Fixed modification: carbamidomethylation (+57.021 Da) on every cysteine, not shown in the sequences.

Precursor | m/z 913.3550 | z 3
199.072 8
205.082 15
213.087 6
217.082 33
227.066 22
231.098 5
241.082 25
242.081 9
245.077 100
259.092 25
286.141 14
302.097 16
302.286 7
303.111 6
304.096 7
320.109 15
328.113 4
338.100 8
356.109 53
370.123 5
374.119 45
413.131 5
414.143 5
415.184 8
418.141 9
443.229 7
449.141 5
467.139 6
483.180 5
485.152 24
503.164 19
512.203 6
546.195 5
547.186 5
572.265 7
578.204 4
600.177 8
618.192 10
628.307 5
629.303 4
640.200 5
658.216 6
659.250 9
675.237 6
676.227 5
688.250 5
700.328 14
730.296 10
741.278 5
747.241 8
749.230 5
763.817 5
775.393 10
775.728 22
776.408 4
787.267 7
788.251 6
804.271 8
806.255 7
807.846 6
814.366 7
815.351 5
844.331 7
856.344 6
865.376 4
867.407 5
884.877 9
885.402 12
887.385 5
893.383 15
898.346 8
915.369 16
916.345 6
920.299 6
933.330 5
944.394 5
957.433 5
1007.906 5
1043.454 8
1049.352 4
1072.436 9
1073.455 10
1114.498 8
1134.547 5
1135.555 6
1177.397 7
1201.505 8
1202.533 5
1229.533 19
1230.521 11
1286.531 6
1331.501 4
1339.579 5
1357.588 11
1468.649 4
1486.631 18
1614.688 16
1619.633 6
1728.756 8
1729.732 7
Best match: GVEEDEANAKADGAEGANGMDEEEDEG - very high, 99%
Elemental formula: C105H160N30O54S; Bond coverage: 18 of 26; From protein: Sm protein F (SmF, D7FWG1); Protein positions: 75-101; Organism: Ectocarpus siliculosus; Measured neutral mass: 2737.043 Da; Residues the ladder does not order: G1-E3, D5-E6, G16-A17, M20-E22, E26-G27
Peak assignments:
356.109: int EED-H2O
374.119: int EED
503.164: int EEDE
1229.533: b12
1486.631: b15
915.369: b9
302.097: y3-H2O
1614.688: b17
205.082: y2
320.109: y3
893.383: b19²⁺
286.141: b3
1357.588: b14
730.296: b7
884.877: b19-NH3²⁺
1072.436: b22-NH3²⁺
418.141: int NGMD
659.250: b6
1114.498: b11
898.346: b9-NH3
415.184: b4
1728.756: b18
1043.454: b10
1177.397: y11-H2O
844.331: b8
304.096: int GMD
807.846: b17²⁺
1286.531: b13
512.203: b5-H2O
303.111: int NGM
856.344: b18-NH3²⁺
1007.906: b21-NH3²⁺
1339.579: b14-H2O
763.817: b16-NH3²⁺
578.204: y5

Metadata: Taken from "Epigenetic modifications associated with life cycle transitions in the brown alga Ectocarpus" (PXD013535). Source species: Ectocarpus siliculosus. The protease here was trypsin. MS instrument: Q Exactive HF-X | fragmentation: HCD.